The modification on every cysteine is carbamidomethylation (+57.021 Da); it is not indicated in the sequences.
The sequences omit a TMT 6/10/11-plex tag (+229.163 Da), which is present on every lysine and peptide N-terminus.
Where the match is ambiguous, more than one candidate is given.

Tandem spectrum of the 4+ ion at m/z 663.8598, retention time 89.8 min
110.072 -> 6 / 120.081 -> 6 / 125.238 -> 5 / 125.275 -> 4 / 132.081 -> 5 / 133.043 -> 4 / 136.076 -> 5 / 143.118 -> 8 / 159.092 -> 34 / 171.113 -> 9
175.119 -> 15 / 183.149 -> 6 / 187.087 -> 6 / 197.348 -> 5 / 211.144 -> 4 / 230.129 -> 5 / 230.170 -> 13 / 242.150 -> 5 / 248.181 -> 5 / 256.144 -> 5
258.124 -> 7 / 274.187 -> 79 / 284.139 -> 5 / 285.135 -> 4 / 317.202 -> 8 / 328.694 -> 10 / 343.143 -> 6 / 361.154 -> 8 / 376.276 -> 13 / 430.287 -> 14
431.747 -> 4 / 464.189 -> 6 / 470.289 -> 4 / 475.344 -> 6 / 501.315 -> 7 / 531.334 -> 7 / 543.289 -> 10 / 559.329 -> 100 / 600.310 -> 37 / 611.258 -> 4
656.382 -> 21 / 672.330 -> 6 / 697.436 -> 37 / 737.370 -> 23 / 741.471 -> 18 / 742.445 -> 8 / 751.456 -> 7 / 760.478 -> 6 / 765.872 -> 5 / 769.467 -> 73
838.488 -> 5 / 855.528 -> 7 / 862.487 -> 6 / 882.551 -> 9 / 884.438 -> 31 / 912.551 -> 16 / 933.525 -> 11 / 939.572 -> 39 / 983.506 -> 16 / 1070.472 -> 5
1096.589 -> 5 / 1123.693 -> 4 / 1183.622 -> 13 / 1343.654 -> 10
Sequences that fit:
* SLEPLLGLAWCSLVFHGPGDVR, probability 0.99
Modifications: only the fixed ones | Chemical formula: C119[13C]4H191N30[15N]O32S | Calculated monoisotopic mass: 2651.4097 Da | Mass error: +0.2 ppm | Backbone bonds with an ion: 18 of 21 | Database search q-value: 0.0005 | Protein match: Paraoxonase (A0A8C4Z960) | Measured neutral mass: 2651.410 Da | Order taken from the database: L8-A9, P18-D20
Interpreted peaks: 110.07 is Imm-H | 120.08 is Imm-F | 133.04 is Imm-C(cam) | 143.12 is internal LG-CO | 159.09 is Imm-W | 171.11 is internal LG | 175.12 is y_1 | 183.15 is internal PL-CO | 211.14 is internal PL | 230.13 is internal AW-CO | 230.17 is tag ion | 242.15 is internal GLA | 258.12 is internal AW | 274.19 is y_2 | 285.14 is internal FH | 317.20 is b_1 | 343.14 is internal CSL-H2O | 361.15 is internal CSL | 430.29 is b_2 | 531.33 is a_3 | 543.29 is y_5 | 559.33 is b_3 | 600.31 is y_6 | 656.38 is b_4 | 672.33 is y_12++ | 737.37 is y_7 | 741.47 is a_5 | 751.46 is b_5-H2O | 769.47 is b_5 | 882.55 is b_6 | 884.44 is y_8 | 939.57 is b_7 | 983.51 is y_9 | 1096.59 is y_10 | 1123.69 is b_9 | 1183.62 is y_11 | 1343.65 is y_12

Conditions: Sample origin: Gadus morhua. Sample details: material: liver. Proteins were digested with trypsin. Instrument: Q Exactive; fragmentation: HCD.